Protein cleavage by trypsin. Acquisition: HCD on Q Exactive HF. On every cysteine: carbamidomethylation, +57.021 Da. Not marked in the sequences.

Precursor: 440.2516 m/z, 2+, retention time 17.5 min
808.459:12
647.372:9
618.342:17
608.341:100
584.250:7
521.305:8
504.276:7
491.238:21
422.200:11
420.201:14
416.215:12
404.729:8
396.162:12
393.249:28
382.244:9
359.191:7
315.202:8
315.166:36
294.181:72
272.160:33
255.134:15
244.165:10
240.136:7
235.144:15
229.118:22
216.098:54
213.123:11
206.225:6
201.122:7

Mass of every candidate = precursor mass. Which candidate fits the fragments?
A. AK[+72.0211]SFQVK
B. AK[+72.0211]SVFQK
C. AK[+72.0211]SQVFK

Candidate C.

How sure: strong, 90%
Peak identities: y2 = 294.181, y3 = 393.249, y4 = 521.305, y5 = 608.341, y6 = 808.459, y6 2+ = 404.729, b2 = 272.160, b3 = 359.191, y4-NH3 = 504.276, b2-NH3 = 255.134, a2 = 244.165, int(SQ) = 216.098, int(SQV) = 315.166, int(K[+72.0211]SQ) = 416.215